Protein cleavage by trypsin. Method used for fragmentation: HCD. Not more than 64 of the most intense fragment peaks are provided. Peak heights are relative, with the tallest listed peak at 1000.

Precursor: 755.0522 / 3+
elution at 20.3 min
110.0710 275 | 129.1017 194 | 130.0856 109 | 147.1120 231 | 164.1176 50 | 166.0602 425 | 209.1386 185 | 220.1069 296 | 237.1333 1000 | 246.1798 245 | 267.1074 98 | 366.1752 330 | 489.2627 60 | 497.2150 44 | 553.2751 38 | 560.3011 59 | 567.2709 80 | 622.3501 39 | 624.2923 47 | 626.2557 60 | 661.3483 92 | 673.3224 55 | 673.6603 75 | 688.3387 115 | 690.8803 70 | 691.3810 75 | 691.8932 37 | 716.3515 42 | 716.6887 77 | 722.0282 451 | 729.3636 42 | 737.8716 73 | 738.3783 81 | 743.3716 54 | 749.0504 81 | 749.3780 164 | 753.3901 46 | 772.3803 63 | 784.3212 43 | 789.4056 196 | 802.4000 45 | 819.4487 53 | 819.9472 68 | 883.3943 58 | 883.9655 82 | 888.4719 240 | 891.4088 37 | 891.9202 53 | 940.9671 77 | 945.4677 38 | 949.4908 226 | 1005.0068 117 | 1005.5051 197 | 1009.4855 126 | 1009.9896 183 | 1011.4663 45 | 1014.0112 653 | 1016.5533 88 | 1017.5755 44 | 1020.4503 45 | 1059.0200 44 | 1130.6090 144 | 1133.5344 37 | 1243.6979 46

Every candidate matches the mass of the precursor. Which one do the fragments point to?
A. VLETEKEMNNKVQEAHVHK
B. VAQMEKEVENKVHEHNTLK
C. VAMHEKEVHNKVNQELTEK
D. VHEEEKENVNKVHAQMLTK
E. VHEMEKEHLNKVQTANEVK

Answer: E (VHEMEKEHLNKVQTANEVK). How many b and y ions match? 4 for A, 3 for B, 3 for C, 8 for D and 28 for E.

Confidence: confident, 99%
Annotation:
y1 147.1120
y2 246.1798
y4 489.2627
y5 560.3011
y6 661.3483
y7 789.4056
y8 888.4719
y10 1130.6090
y11 1243.6979
y11++ 622.3501
y12++ 690.8803
y14++ 819.4487
y15++ 883.9655
y16++ 949.4908
y17++ 1014.0112
y18+++ 722.0282
b2 237.1333
b3 366.1752
b4 497.2150
b5 626.2557
b7 883.3943
b8 1020.4503
b9 1133.5344
b9++ 567.2709
b10++ 624.2923
b11++ 688.3387
b12++ 737.8716
b17++ 1009.4855
b18++ 1059.0200
y1-H2O 129.1017
y1-NH3 130.0856
y7-NH3 772.3803
y16-NH3++ 940.9671
y17-H2O++ 1005.0068
y17-NH3++ 1005.5051
b12-NH3++ 729.3636
a2 209.1386
precursor-H2O+++ 749.0504
precursor-NH3+++ 749.3780
int HE 267.1074
immonium H 110.0710
y12++ isotope 691.3810
b12++ isotope 738.3783
y14++ isotope 819.9472
b17++ isotope 1009.9896